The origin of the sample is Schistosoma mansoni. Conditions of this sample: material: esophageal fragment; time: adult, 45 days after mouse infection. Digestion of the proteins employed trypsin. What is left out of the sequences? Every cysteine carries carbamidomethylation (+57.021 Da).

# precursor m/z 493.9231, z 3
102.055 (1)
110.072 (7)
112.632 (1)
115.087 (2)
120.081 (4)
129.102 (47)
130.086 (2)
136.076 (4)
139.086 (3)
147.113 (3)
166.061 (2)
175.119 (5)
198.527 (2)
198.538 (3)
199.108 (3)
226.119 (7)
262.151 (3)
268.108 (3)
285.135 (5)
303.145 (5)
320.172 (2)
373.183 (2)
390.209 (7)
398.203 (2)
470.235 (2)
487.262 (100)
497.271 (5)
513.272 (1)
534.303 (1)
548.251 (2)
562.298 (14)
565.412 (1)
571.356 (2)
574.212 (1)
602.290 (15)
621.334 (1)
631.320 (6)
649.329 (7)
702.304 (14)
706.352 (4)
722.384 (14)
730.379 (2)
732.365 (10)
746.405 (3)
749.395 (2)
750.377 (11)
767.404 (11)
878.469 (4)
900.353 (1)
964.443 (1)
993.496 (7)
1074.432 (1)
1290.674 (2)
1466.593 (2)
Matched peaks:
ion	m/z
y1	175.119
y2	262.151
y3	390.209
y4	487.262
y5	602.290
y6	730.379
b2	320.172
b4	562.298
b5	649.329
b6	750.377
b7	878.469
b8	993.496
y3-NH3	373.183
y4-NH3	470.235
b2-NH3	303.145
b5-H2O	631.320
b6-H2O	732.365
a4	534.303
a5	621.334
a6	722.384
internal PQ	226.119
immonium E	102.055
immonium Y	136.076
Leading candidate: YRLESTKDPQSR, 99%
PTMs: none
Monoisotopic mass: 1478.7478 Da
Error: -0.2 ppm
Neutral mass: 1478.747 Da
Order taken from the database: Y1-R2, L3-E4